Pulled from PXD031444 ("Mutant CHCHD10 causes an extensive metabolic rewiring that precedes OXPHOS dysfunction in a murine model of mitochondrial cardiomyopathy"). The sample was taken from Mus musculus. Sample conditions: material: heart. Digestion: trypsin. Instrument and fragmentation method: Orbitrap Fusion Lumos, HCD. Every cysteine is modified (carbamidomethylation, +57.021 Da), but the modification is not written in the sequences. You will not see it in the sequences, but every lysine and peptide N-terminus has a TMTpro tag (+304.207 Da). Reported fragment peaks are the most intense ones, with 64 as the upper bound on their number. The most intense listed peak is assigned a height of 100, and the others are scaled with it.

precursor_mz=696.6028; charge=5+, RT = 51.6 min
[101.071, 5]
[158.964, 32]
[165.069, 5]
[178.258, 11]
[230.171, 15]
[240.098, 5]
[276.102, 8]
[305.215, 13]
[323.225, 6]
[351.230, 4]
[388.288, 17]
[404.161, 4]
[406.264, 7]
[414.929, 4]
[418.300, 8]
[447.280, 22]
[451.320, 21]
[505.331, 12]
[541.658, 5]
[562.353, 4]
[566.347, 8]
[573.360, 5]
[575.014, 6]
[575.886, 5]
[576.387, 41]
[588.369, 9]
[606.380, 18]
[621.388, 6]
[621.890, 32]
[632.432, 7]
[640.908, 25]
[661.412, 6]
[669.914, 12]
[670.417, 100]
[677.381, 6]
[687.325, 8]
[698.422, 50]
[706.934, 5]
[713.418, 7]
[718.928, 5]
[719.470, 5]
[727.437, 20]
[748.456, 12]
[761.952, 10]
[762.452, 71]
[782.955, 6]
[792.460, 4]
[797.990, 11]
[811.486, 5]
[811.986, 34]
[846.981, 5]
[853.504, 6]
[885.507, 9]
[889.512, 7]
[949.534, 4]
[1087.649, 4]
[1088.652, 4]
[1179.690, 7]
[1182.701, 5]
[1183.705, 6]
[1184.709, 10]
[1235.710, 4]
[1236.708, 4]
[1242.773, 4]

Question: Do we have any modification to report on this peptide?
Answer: Yes. To be listed: oxidation on M10.

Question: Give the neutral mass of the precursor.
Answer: Result 3477.978 Da; calc: (m/z − 1.00728) × 5.

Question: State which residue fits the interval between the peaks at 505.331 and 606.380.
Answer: The distance between the peaks is 101.049, which fits the residue mass of threonine (T), 101.048.

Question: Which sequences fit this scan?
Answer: TVTIKEDQVM(ox)QQNPPKFDK - very high, 99%

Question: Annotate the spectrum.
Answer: 101.07 -> Imm-Q; 276.10 -> int. M(ox)Q; 305.22 -> tag ion; 404.16 -> int. M(ox)QQ; 406.26 -> b1; 414.93 -> y5+++; 447.28 -> y6+++; 451.32 -> y1; 505.33 -> b2; 562.35 -> int. KE; 566.35 -> y2; 573.36 -> y4++; 576.39 -> b5++; 588.37 -> b3-H2O; 606.38 -> b3; 621.89 -> y5++; 640.91 -> b6++; 661.41 -> y6-H2O++; 670.42 -> y6++; 677.38 -> int. KED; 698.42 -> b7++; 713.42 -> y3; 718.93 -> y7-NH3++; 719.47 -> b4; 727.44 -> y7++; 762.45 -> b8++; 782.96 -> y8-NH3++; 792.46 -> int. PKFD; 811.99 -> b9++; 846.98 -> y9-NH3++; 885.51 -> b10++; 889.51 -> int. PPKFD; 949.53 -> b11++; 1242.77 -> y5

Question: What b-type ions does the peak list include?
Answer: b1, b2, b3, b4, b5, b6, b7, b8, b9, b10 and b11.

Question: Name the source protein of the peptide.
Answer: Myosin-6 (Myh6, Q02566), residues 68 to 86.